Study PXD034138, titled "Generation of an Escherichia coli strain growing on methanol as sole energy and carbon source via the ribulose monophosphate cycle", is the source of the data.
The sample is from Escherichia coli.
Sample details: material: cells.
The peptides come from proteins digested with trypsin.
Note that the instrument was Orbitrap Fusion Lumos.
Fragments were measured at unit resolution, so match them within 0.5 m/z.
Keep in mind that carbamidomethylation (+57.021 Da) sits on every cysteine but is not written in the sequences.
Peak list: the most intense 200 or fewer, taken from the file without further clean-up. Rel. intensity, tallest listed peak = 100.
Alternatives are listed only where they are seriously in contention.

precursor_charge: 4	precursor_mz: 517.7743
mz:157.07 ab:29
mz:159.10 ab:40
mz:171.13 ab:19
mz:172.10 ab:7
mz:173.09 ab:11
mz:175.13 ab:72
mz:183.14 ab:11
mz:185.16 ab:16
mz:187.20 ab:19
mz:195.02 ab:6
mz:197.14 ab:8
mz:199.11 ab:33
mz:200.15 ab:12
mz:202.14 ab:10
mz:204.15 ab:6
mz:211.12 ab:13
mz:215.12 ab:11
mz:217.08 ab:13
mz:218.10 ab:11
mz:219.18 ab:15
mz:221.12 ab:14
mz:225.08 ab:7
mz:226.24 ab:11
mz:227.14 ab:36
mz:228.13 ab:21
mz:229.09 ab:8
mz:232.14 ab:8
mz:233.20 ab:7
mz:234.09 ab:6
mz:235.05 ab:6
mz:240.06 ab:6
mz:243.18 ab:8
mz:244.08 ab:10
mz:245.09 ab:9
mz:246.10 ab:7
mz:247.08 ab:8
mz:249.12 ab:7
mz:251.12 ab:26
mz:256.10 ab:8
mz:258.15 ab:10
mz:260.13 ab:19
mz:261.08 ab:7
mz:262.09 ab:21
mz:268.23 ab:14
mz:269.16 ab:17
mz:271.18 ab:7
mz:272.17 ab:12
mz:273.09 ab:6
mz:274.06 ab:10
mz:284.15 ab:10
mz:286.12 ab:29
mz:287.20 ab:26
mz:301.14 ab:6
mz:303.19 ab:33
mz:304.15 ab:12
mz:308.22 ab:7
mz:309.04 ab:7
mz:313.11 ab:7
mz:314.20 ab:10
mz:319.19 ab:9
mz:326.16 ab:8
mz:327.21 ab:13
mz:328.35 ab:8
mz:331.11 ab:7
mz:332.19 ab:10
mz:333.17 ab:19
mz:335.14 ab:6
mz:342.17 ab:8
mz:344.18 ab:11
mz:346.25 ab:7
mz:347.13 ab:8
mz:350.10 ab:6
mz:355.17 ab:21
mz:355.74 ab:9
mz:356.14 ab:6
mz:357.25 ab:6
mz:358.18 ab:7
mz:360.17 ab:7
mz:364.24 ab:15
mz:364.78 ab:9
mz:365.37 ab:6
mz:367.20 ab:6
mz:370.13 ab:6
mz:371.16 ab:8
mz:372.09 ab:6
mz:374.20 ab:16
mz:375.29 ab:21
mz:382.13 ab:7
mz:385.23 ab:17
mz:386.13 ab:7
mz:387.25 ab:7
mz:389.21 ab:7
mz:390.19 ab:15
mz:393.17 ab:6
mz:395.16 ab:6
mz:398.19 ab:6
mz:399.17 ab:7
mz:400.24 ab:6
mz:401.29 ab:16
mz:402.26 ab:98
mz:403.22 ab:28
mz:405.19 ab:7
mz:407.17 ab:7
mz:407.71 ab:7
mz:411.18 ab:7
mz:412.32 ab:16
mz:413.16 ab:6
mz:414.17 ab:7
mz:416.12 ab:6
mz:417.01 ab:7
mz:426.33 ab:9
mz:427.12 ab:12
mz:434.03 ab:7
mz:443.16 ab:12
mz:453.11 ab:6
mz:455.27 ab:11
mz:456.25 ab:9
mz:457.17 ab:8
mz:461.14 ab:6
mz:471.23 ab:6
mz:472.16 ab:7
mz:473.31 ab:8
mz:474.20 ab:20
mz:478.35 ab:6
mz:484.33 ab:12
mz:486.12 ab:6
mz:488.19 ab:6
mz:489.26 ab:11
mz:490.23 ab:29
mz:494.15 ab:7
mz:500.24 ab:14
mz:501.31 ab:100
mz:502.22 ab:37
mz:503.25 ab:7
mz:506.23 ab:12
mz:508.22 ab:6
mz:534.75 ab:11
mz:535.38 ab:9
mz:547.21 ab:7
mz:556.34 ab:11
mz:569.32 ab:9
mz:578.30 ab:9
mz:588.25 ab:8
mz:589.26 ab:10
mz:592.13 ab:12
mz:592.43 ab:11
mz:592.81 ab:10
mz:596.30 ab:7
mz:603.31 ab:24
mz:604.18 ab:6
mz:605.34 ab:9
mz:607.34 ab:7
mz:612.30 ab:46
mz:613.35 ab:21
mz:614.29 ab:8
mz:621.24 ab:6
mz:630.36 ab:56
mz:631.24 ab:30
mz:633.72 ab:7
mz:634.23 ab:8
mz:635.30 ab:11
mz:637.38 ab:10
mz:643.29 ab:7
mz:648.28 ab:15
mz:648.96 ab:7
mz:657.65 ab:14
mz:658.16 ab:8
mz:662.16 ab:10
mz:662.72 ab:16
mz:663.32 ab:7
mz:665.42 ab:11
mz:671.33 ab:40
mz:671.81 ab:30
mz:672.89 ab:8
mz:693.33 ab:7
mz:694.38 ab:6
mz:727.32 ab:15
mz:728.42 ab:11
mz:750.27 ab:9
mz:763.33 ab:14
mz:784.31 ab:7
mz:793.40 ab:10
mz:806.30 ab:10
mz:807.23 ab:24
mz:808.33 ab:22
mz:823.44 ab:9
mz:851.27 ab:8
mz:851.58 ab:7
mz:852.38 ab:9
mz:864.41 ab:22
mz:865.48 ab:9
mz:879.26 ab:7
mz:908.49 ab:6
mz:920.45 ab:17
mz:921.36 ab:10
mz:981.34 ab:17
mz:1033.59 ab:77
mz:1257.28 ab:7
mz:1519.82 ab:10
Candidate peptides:
1. LGRKPLWCGDTGPEVVQR (confidence 99%)
Elemental formula: C90H146N28O26S; Calculated monoisotopic mass: 2067.0684 Da; Precursor error: -0.1 ppm; Backbone bonds with an ion: 13 of 17; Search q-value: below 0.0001; Observed mass: 2067.068 Da; Stretches of unproven order: L1-G2, P5-L6, C8-G9, T11-G12
Marked peaks:
y4: 501.31
y3: 402.26
y1: 175.13
y5: 630.36
b12²⁺: 671.33
imm. W: 159.10
y4 13C: 502.22
y2: 303.19
y5 13C: 631.24
y2-NH3: 286.12
y1-H2O: 157.07
y3 13C: 403.22
b2: 171.13
y3-NH3: 385.23
y6: 727.32
b3: 327.21
y4-NH3: 484.33
b4: 455.27
b10²⁺: 592.43
b6: 665.42
b9²⁺: 534.75
b7²⁺: 426.33
b7: 851.58